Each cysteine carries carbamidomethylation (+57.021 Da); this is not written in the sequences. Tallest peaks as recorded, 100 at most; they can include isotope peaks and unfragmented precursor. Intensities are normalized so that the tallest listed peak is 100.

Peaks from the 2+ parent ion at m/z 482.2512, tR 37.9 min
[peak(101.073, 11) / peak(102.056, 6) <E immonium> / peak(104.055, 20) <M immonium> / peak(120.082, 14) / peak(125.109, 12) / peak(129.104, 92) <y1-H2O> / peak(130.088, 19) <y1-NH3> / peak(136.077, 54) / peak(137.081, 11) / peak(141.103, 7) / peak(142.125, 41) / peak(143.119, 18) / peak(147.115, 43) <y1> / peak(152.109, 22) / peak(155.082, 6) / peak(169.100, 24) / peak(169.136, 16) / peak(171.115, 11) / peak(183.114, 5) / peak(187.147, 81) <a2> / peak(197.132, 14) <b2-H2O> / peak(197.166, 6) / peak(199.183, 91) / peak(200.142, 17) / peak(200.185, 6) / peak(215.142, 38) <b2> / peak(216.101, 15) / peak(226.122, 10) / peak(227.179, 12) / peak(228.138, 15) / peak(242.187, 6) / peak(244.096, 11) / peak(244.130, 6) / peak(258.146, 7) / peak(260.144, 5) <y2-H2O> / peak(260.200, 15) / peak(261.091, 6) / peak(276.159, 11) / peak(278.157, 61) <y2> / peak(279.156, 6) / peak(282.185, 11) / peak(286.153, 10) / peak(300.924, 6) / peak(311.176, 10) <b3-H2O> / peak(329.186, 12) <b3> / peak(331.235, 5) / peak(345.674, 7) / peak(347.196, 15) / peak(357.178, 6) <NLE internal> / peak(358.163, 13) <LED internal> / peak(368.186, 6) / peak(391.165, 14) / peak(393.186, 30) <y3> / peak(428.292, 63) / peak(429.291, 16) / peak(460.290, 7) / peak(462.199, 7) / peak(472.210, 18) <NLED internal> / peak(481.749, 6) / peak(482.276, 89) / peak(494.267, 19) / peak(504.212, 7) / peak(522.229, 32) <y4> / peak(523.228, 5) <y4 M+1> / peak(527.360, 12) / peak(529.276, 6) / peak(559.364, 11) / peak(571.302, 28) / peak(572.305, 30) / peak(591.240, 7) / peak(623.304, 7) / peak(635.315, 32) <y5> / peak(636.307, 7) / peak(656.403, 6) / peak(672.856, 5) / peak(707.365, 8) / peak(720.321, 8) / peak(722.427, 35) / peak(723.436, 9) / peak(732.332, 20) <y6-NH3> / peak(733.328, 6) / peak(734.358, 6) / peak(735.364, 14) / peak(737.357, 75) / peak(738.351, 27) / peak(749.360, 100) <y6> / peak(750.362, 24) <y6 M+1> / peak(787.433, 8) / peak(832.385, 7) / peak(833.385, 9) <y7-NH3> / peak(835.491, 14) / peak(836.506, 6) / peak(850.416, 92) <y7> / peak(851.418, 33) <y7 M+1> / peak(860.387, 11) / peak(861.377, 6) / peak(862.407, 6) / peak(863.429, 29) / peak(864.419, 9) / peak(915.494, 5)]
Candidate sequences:
  LTNLEDMK (0.99)
Elemental formula: C40H70N10O15S | Calculated mass: 962.4743 Da | Precursor error: +14.1 ppm | Backbone bonds with an ion: 7 of 7 | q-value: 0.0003 | Order taken from the database: none

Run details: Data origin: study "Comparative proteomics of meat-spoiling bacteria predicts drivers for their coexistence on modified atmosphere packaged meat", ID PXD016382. Conditions of this sample: material: bacterial cells; medium: meat simulation medium; time: exponential growth phase. The peptides come from proteins digested with trypsin. MS instrument: Q Exactive HF-X | fragmentation: HCD.